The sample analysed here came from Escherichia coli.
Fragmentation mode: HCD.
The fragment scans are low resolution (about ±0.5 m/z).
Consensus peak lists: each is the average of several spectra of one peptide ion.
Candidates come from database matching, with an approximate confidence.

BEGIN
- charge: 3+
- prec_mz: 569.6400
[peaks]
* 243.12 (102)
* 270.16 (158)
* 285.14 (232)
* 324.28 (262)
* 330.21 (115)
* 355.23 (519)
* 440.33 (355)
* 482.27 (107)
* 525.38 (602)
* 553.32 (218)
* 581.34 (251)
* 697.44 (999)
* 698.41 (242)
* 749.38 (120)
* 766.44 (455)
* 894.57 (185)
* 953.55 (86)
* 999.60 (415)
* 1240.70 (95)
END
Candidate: ADAPLIQWDATSATL[Label:13C(6)]K
Match probability: 90%
Competing matches: none in contention
Calculated monoisotopic mass: 1705.8982 Da
Backbone bonds with an ion: 4 of 15
Protein match: Cytidine deaminase (cdd, P0ABF6)
Location: 266-281
Protein's organism: Escherichia coli
Residues the ladder does not order: A1-P4, Q7-D9, A10-T11, S12-K16
Assignments:
525.38 → y5
697.44 → y7
355.23 → b4
581.34 → b6
553.32 → a6
698.41 → y7 13C